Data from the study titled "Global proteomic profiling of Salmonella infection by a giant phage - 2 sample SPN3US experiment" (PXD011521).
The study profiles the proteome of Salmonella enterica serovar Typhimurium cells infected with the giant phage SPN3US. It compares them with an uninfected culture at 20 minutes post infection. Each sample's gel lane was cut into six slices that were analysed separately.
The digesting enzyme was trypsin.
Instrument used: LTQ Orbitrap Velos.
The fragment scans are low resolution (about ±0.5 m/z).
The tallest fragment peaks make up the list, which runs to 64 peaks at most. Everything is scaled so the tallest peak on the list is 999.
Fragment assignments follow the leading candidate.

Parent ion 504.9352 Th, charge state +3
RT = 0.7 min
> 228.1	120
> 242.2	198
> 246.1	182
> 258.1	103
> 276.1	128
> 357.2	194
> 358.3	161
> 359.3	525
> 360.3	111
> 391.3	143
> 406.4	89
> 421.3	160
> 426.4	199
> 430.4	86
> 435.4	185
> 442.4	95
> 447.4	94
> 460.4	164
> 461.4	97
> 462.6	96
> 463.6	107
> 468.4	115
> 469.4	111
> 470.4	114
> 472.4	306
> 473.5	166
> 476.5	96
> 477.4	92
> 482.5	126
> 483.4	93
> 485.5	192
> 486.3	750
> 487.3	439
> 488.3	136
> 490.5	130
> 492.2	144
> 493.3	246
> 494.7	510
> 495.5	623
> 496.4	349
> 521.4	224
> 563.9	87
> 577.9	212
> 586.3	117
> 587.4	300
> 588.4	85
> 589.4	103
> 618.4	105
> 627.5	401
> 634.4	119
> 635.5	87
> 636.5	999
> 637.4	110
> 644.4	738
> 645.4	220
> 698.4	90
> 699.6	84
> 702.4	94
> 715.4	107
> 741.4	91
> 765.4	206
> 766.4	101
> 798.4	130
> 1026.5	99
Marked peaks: 228.1 y2-H2O; 242.2 b2; 246.1 y2; 359.3 y3; 360.3 y3 isotope; 426.4 b9-H2O 2+; 430.4 y9 2+; 435.4 b9 2+; 472.4 y4; 494.7 y10 2+; 521.4 b11 2+; 577.9 b12 2+; 587.4 y5; 588.4 y5 isotope; 634.4 b13 2+; 636.5 y13 2+; 644.4 y6; 645.4 y6 isotope; 698.4 y7-NH3; 715.4 y7; 798.4 b8
Call: IKPADEGSAGDIIAR (prob. 0.99)
Mods: none
Chemical formula: C64H109N19O23
Monoisotopic mass: 1511.7944 Da
Precursor mass error: -7.0 ppm
Intensity explained: 44%
Bond coverage: 9 of 14
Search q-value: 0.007
Neutral mass: 1511.784 Da
Residues whose order the peaks leave open: I1-K2, P3-D5, G7-S8, A14-R15